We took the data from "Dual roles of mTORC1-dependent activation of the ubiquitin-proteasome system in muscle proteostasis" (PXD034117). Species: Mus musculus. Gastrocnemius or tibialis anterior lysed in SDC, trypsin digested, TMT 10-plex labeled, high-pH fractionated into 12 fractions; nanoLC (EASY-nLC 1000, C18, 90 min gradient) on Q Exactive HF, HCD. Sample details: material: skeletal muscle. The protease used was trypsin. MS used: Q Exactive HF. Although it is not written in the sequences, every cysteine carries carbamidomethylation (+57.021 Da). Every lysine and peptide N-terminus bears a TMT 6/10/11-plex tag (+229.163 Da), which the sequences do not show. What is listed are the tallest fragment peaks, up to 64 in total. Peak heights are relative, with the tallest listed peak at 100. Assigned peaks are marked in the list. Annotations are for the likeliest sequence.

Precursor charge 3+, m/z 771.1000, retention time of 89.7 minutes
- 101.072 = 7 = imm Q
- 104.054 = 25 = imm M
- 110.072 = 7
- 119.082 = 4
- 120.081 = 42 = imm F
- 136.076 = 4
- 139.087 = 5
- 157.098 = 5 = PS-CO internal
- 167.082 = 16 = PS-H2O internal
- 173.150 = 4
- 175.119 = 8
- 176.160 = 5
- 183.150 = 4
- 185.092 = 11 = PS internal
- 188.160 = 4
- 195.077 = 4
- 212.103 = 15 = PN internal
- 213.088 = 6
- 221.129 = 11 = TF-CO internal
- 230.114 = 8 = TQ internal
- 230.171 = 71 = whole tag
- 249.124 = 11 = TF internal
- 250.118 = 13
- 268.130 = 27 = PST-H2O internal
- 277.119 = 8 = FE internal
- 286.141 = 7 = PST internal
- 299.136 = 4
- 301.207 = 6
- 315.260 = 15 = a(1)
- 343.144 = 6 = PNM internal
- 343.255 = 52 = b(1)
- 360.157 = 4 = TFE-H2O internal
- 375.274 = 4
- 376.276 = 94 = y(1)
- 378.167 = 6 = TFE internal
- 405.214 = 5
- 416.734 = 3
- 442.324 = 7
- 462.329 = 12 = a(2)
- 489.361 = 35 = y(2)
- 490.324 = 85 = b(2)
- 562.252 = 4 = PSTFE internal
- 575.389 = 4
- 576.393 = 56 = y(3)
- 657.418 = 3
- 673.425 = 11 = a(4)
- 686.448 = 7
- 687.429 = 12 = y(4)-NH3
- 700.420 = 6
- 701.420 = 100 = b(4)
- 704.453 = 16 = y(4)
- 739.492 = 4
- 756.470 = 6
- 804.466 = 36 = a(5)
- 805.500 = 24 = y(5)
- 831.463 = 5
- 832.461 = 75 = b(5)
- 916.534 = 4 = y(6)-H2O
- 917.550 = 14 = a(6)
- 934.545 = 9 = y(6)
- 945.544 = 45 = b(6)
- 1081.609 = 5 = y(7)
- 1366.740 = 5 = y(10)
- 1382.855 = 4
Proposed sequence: LFPNMLPSTFETQSIK
Assignment confidence: high, 99%
Mods: only the fixed ones
Calculated monoisotopic mass: 2310.2699 Da
Precursor mass error: +3.6 ppm
Protein match: Mitochondrial proton/calcium exchanger protein (Letm1, Q9Z2I0)
Residues: 230-245
Residues whose order the peaks leave open: P3-N4, P7-T9